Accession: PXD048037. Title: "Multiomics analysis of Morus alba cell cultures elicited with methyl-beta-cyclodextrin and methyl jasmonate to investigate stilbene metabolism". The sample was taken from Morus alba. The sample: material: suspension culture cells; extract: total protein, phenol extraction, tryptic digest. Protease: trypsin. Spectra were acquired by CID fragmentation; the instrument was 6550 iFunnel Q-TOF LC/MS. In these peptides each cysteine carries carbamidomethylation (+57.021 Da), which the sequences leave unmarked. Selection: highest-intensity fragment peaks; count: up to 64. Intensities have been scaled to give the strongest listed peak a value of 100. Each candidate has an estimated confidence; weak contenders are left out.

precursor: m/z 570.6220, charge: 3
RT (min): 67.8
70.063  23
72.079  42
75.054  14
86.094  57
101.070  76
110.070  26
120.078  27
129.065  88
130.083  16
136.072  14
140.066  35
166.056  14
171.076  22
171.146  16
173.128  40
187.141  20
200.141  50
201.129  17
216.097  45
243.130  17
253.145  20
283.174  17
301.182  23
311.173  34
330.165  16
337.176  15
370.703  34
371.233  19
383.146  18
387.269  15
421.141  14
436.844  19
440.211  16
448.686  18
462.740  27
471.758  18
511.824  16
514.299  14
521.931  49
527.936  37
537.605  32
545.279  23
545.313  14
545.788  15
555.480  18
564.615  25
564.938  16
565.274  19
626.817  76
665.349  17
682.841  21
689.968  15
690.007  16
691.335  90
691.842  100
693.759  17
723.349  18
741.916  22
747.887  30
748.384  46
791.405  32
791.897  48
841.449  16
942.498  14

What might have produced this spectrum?
GASLEYFTTHTDLVR (confidence 0.99)

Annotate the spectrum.
- 72.079: imm V
- 86.094: imm L/I
- 101.070: a2
- 110.070: imm H
- 120.078: imm F
- 129.065: b2
- 136.072: imm Y
- 216.097: b3
- 243.130: internal LE
- 311.173: b4-H2O
- 330.165: internal SLE
- 370.703: y6²⁺
- 387.269: y3
- 440.211: b5-H2O
- 462.740: y8-H2O²⁺
- 471.758: y8²⁺
- 527.936: y13³⁺
- 545.279: y9²⁺
- 564.615: precursor-H2O³⁺
- 564.938: precursor-NH3³⁺
- 565.274: precursor-NH3³⁺+i
- 626.817: y10²⁺
- 691.335: y11²⁺
- 691.842: y11²⁺+i
- 747.887: y12²⁺
- 748.384: y12²⁺+i
- 791.405: y13²⁺
- 841.449: y7
- 942.498: y8